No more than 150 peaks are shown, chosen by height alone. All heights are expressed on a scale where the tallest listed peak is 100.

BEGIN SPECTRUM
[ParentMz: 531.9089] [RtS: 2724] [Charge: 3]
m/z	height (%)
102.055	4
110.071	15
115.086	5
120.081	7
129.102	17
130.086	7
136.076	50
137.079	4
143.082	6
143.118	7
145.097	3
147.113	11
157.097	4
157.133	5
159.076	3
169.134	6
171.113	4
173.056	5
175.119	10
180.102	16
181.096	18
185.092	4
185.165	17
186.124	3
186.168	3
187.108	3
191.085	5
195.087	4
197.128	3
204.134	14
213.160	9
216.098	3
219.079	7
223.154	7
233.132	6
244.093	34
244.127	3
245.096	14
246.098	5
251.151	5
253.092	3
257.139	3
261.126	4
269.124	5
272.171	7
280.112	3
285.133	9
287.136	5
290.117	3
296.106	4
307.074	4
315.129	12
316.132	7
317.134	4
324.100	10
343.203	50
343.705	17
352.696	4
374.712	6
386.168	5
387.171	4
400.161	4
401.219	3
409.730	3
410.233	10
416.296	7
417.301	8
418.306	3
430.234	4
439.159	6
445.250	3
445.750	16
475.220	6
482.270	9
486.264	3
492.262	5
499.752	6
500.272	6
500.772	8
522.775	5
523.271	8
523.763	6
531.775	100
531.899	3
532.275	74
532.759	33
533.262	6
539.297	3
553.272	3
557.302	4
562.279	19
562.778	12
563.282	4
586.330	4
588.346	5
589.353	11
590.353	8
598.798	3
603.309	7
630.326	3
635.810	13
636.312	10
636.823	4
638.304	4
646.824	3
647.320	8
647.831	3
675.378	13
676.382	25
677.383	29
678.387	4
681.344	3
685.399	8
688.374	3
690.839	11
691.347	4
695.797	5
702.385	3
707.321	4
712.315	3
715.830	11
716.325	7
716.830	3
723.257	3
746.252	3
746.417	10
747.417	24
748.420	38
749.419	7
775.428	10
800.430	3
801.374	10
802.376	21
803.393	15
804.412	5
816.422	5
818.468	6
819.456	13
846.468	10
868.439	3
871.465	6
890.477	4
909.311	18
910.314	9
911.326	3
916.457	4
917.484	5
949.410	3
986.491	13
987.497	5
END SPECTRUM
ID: YC[+57.0215]FHDADVRPEGK
Confidence: 99%
PTMs: carbamidomethylation on C2; Molecular formula: C69H100N20O22S; Matched intensity: 29%; Backbone bonds with an ion: 11 of 12; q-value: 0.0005; Observed mass: 1592.705 Da; Cleavage: one end was not made by the enzyme; Order not fixed by the main ion series: P10-E11
Fragment matches: 102.055 [imm. E], 110.071 [imm. H], 120.081 [imm. F], 129.102 [y1-H2O], 130.086 [y1-NH3], 136.076 [imm. Y], 137.079 [imm. Y isotope], 147.113 [y1], 186.124 [y2-H2O], 187.108 [y2-NH3], 204.134 [y2], 296.106 [a2], 324.100 [b2], 343.203 [y6^2], 343.705 [y6^2 isotope], 400.161 [int(FHD)], 430.234 [y4], 439.159 [int(HDAD)], 482.270 [int(VRPE)], 553.272 [y10-H2O^2], 562.279 [y10^2], 562.778 [y10^2 isotope], 563.282 [y10^2 2nd isotope], 586.330 [y5], 635.810 [y11^2], 636.312 [y11^2 isotope], 685.399 [y6], 695.797 [b11^2], 707.321 [y12-NH3^2], 715.830 [y12^2], 716.325 [y12^2 isotope], 716.830 [y12^2 2nd isotope], 723.257 [b5], 800.430 [y7], 871.465 [y8], 909.311 [b7], 910.314 [b7 isotope], 986.491 [y9], 987.497 [y9 isotope]

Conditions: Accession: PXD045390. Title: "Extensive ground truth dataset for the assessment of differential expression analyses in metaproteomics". Proteins were digested with trypsin. Instrument and fragmentation method: Orbitrap Exploris 480, HCD.